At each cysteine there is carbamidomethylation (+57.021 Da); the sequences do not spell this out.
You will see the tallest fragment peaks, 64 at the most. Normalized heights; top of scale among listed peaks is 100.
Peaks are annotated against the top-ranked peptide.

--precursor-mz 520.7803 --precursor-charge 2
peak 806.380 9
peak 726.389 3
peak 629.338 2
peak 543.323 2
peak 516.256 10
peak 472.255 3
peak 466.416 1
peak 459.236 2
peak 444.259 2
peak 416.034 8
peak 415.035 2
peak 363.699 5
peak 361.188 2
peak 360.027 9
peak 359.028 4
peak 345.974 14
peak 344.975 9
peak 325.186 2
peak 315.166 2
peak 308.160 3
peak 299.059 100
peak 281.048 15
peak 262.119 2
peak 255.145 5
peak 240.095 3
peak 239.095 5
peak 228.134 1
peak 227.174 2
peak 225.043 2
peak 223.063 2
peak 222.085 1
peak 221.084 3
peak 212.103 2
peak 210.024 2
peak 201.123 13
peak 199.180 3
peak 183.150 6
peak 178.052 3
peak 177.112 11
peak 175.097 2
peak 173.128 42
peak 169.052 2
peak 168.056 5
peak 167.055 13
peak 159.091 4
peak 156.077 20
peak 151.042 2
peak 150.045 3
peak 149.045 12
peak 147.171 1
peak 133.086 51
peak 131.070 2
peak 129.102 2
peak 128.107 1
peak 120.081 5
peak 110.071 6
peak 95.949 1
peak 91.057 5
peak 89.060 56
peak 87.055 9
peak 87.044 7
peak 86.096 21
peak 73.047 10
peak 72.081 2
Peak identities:
m/z 173.128: a2
m/z 86.096: immonium L/I
m/z 156.077: y1
m/z 201.123: b2
m/z 516.256: y5
m/z 87.055: immonium N
m/z 110.071: immonium H
m/z 120.081: immonium F
m/z 255.145: y2
m/z 363.699: y7++
m/z 472.255: int(PLGGF)
m/z 726.389: y7
m/z 72.081: immonium V
m/z 325.186: int(INP)
m/z 629.338: y6
m/z 262.119: int(GGF)
m/z 315.166: b3
m/z 459.236: y4
m/z 361.188: int(GGFV)
m/z 228.134: int(LGG)
Leading candidate: SINPLGGFVH
Assignment confidence: highly likely
Next best: none
PTMs: none
Formula: C48H73N13O13
Explained intensity: 28%
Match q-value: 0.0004

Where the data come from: The sample material stems from Mus musculus. Recorded for this sample: strain: C57BL/6J; material: testis; time: 8 weeks of age; extract: calmodulin immunoprecipitation eluate. Proteolysis: trypsin. For these measurements the instrument was Q Exactive HF. Fragment m/z values are singly charged equivalents where a charge could be assigned, and as recorded otherwise.